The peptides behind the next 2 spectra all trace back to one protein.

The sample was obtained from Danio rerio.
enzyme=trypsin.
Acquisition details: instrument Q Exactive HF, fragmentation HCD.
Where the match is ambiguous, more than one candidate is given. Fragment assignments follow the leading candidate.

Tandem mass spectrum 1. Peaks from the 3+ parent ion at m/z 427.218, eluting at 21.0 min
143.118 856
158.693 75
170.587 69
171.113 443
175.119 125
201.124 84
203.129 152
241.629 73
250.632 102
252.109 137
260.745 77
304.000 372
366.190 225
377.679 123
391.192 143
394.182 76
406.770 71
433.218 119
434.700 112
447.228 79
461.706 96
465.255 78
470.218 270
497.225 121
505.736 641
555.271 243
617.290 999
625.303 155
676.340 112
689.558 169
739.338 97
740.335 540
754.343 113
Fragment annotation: y1 +R (175.119), y3 +SE (391.192), y5 +PE (617.290), y6 +H (754.343), y6 2+ (377.679), y7 2+ +N (434.700), y8 2+ +A (470.218), y9 2+ +A (505.736), y10 2+ +V (555.271), b2 +GL (171.113), y4-NH3 2+ (252.109), y8-NH3 2+ (461.706), y9-NH3 2+ (497.225), a2 (143.118), int. AANH (394.182)
Candidate peptides:
1. GLVAANHPESER [99%]

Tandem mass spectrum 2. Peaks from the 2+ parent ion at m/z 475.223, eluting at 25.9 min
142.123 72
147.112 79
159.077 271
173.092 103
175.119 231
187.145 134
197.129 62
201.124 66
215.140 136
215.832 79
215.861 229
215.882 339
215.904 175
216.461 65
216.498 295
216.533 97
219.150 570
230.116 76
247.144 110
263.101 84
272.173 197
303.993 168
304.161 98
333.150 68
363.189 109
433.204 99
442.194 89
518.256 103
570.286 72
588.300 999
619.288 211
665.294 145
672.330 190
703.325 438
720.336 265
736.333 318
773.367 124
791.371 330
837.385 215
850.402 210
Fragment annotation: y1 +R (175.119), y2 +E (304.161), y3 +E (433.204), y4 +W (619.288), y5 +T (720.336), y6 +A (791.371), b2 +SA (159.077), b3 +A (230.116), y6-H2O (773.367)
Candidate peptides:
1. SAATWEER [99%]
Probably mixed in: LTAM(ox)DVER/2 at m/z 475.73, with b2 (215.140), y4 (518.256), y5 (665.294), y6 (736.333), y7 (837.385)

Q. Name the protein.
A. Spectrin beta chain (sptbn1, A0AB13A3L2).